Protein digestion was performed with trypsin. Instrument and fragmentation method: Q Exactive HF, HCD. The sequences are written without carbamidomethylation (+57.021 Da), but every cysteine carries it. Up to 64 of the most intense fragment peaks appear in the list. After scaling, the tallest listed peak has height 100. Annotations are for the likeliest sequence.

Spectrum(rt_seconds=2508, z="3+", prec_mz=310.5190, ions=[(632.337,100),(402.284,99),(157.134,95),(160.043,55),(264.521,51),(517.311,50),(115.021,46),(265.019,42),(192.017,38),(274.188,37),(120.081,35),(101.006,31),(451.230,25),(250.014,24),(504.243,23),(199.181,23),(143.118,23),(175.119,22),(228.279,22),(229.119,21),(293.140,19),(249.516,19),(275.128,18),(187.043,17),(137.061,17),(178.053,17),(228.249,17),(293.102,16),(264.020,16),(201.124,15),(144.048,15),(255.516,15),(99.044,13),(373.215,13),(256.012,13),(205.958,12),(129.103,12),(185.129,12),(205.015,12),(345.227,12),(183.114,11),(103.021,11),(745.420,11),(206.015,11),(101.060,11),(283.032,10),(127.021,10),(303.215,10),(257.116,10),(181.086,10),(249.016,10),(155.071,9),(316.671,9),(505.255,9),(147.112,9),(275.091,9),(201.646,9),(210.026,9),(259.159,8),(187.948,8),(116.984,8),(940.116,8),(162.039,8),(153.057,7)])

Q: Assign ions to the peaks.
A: [(147.112, "y1"), (303.215, "y2"), (402.284, "y3"), (201.646, "y3^2"), (517.311, "y4"), (259.159, "y4^2"), (632.337, "y5"), (316.671, "y5^2"), (745.420, "y6"), (373.215, "y6^2"), (185.129, "b2"), (129.103, "y1-H2O"), (157.134, "a2")]

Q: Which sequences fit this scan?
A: ALLDDVRK - 0.99